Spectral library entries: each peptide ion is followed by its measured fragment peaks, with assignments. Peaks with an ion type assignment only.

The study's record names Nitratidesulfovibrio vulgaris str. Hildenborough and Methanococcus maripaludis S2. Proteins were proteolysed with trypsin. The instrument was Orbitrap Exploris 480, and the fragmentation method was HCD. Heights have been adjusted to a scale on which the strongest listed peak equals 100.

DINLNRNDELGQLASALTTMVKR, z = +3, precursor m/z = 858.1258
```text
- 101.071=16 imm(Q)
- 104.053=15 imm(M)
- 175.120=29 y1
- 186.088=15 int. GQ
- 201.125=33 a2
- 229.119=15 b2
- 299.173=20 int. LGQ
- 343.160=20 b3
- 503.794=16 y9²⁺
- 539.312=13 y10²⁺
- 542.756=16 b9²⁺
- 599.299=20 b10²⁺
- 627.814=16 b11²⁺
- 634.378=23 y5
- 691.841=37 b12²⁺
- 735.424=55 y6
- 748.380=28 b13²⁺
- 840.433=13 b7
- 848.508=54 y7
- 852.455=17 prec-NH3³⁺
- 919.545=38 y8
- 955.468=14 b8
- 1006.578=100 y9
- 1077.614=92 y10
- 1084.509=50 b9
- 1172.629=11 y21²⁺
- 1190.701=27 y11
- 1197.597=32 b10
- 1254.613=30 b11
- 1382.683=33 b12
```
Posterior probability: 0.99

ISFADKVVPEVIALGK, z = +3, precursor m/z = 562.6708
```text
- 120.081=35 imm(F)
- 129.102=53 y1-H2O
- 147.113=11 y1
- 173.128=36 a2
- 201.124=42 b2
- 204.135=20 y2
- 317.221=18 y3
- 326.174=14 int. VPE
- 388.256=28 y4
- 413.757=53 y8²⁺
- 501.341=28 y5
- 510.290=15 int. PEVIA
- 600.410=27 y6
- 623.381=12 int. PEVIAL
- 662.353=13 b6
- 669.904=9 y13²⁺
- 729.457=19 y7
- 743.432=35 y14²⁺
- 761.422=41 b7
- 786.957=46 y15²⁺
- 826.506=100 y8
- 860.487=21 b8
- 925.580=30 y9
- 1024.643=17 y10
```
Posterior probability: 0.99

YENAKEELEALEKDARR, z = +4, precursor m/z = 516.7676
```text
- 102.056=13 imm(E)
- 136.076=100 imm(Y)
- 158.093=6 y1-NH3
- 175.120=12 y1
- 201.633=26 y3²⁺
- 265.119=33 a2
- 293.115=13 b2
- 323.196=6 y5²⁺
- 387.716=5 y6²⁺
- 402.260=5 y3
- 444.260=10 y7²⁺
- 479.777=36 y8²⁺
- 529.624=9 y13³⁺
- 535.294=7 y9-H2O²⁺
- 544.299=32 y9²⁺
- 553.302=13 y14³⁺
- 591.318=36 y15³⁺
- 600.840=16 y10²⁺
- 634.332=20 y16³⁺
- 656.362=4 y11-H2O²⁺
- 665.363=19 y11²⁺
- 720.877=6 y12-H2O²⁺
- 721.379=6 y12-H2O²⁺ 13C
- 729.884=42 y12²⁺
- 793.933=18 y13²⁺
- 829.452=5 y14²⁺
- 864.378=7 b7
```
Posterior probability: 0.99

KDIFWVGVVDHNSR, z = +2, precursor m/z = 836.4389
```text
- 101.108=2 a1
- 110.072=3 imm(H)
- 120.081=3 imm(F)
- 159.092=4 imm(W)
- 175.120=4 y1
- 226.120=6 b2-H2O
- 229.119=2 int. DI
- 244.130=12 b2
- 261.160=2 int. IF
- 329.220=3 a3
- 334.157=5 int. FW
- 339.204=5 b3-H2O
- 357.215=15 b3
- 376.191=8 y3
- 433.228=2 int. FWV
- 447.241=4 int. IFW
- 476.289=8 a4
- 486.275=3 b4-H2O
- 504.284=16 b4
- 513.255=40 y4
- 584.802=3 y10²⁺
- 628.282=11 y5
- 658.334=5 y11²⁺
- 662.369=10 a5
- 672.353=2 b5-H2O
- 690.364=19 b5
- 714.875=6 y12²⁺
- 727.351=18 y6
- 761.437=10 a6
- 771.418=2 b6-H2O
- 772.394=5 y13²⁺
- 789.433=23 b6
- 826.420=11 y7
- 846.454=4 b7
- 865.432=3 y8-H2O
- 866.420=4 y8-NH3
- 883.442=100 y8
- 945.526=6 b8
- 964.507=2 y9-H2O
- 982.511=61 y9
- 1044.593=3 b9
- 1151.570=2 y10-NH3
- 1159.619=6 b10
- 1168.591=50 y10
- 1315.660=25 y11
- 1428.749=4 y12
- 1543.776=5 y13
```
Posterior probability: 0.99